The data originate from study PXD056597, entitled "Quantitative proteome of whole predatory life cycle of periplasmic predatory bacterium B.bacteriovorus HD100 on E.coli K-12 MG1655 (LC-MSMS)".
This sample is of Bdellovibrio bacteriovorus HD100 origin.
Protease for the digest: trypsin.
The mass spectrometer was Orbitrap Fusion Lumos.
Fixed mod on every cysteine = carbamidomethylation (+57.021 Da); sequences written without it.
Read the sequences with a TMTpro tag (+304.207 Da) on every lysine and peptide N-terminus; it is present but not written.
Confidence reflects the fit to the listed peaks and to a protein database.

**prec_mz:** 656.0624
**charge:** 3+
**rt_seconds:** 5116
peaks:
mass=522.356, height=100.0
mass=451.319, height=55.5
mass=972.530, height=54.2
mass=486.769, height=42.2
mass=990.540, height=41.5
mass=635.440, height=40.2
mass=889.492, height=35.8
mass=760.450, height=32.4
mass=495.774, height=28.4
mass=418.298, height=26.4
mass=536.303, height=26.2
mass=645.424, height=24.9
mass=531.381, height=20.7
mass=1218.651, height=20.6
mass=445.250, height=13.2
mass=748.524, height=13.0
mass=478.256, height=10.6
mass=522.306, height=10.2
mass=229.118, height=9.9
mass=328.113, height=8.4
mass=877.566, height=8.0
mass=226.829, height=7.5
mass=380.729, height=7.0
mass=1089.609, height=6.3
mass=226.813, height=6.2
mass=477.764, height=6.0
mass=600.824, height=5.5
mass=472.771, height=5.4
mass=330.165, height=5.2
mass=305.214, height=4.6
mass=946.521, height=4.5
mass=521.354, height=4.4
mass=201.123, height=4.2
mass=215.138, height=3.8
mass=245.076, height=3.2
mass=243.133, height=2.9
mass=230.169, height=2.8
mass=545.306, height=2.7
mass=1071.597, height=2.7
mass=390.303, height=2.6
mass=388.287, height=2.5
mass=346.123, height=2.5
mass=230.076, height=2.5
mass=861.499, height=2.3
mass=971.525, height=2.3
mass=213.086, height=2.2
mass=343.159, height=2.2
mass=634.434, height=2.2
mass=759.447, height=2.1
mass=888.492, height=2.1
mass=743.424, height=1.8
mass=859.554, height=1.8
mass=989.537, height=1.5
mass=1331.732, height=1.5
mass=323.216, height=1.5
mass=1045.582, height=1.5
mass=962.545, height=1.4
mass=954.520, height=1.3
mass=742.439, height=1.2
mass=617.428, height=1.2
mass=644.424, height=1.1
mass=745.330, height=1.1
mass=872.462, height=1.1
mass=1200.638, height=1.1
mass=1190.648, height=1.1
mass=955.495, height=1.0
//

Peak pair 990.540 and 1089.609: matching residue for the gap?
Difference 99.069, in line with valine (V) (residue mass 99.068).

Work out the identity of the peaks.
451.319  y1
522.356  y2
635.440  y3
748.524  y4
877.566  y5
418.298  b1
531.381  b2
645.424  b3
760.450  b4
889.492  b5
990.540  b6
1089.609  b7
1218.651  b8
1331.732  b9
859.554  y5-H2O
742.439  b4-H2O
743.424  b4-NH3
872.462  b5-NH3
972.530  b6-H2O
1071.597  b7-H2O
1200.638  b8-H2O
390.303  a1
617.428  a3
861.499  a5
962.545  a6
1190.648  a8
201.123  int TV
215.138  int EL-CO
229.118  int VE
230.076  int ND
243.133  int EL
245.076  int DE
328.113  int DET-H2O
330.165  int ETV
343.159  int LND
346.123  int DET
305.214  tag ion

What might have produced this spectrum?
ILNDETVELLAK 0.95

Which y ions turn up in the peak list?
y1, y2, y3, y4 and y5.

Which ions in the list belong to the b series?
b1, b2, b3, b4, b5, b6, b7, b8 and b9.